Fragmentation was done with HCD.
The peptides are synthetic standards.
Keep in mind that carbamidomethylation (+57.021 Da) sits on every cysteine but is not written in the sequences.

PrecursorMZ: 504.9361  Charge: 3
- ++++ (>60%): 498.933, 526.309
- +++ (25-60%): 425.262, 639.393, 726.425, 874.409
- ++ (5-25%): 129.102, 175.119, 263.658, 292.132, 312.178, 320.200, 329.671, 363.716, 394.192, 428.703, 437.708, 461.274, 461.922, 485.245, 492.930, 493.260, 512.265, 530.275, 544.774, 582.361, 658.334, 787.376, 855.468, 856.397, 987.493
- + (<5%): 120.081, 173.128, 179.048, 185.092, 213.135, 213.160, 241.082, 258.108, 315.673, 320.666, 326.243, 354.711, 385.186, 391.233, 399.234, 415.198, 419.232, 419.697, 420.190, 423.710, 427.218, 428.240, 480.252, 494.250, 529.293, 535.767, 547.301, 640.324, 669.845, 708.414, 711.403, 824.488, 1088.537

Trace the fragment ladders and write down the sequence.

The precursor has m/z 504.9361 and charge 3+, which gives a neutral mass of 1511.786 Da.

Starting from water plus a proton (19.018), the y series reads from the C-terminus:
y1 175.119: +156.101 = R
y2 312.178: +137.059 = H
y3 425.262: +113.084 = L/I
y4 526.309: +101.047 = T
y5 639.393: +113.084 = L/I
y6 726.425: +87.032 = S
y7 855.468: +129.043 = E
Whole peptide (MH+) minus the last y ion: 657.33 = a gap, not read here

b series read N-terminus first; origin at a proton (1.007):
b? 399.234: +398.227 = a gap, not read here
b? 530.275: +131.041 = M
b? 658.334: +128.059 = Q
b? 787.376: +129.042 = E
b? 874.409: +87.033 = S
b? 987.493: +113.084 = L/I
b? 1088.537: +101.044 = T
Between the last b ion and the whole peptide (MH+ - H2O): 406.25 = a gap, not read here

Sequence with mass gaps: [gap 398.227]MQESLTLHR. Any L could be I.

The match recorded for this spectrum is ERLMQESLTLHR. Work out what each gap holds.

The gap of 398.227 is ERL, calculated 398.228.
Its calculated mass is 1511.788 Da, and the precursor gives 1511.786.

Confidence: high, 99%
Explained peaks: y1 175.119; y3^2 213.135; QE internal 258.108; y4^2 263.658; y2 312.178; y5^2 320.200; b5-H2O^2 320.666; b5^2 329.671; y6-H2O^2 354.711; y6^2 363.716; b6-H2O^2 385.186; b6^2 394.192; b3 399.234; y7-H2O^2 419.232; y3 425.262; y7^2 428.240; b7-H2O^2 428.703; b7^2 437.708; y11^3 461.922; b8-H2O^2 485.245; b8^2 494.250; precursor-H2O^3 498.933; b4-H2O 512.265; y4 526.309; RLMQ internal 529.293; b4 530.275; b9-H2O^2 535.767; b9^2 544.774; y5 639.393; b5-H2O 640.324; b5 658.334; b11^2 669.845; y6-H2O 708.414; y6 726.425; b6 787.376; y7 855.468; b7-H2O 856.397; b7 874.409; b8 987.493; b9 1088.537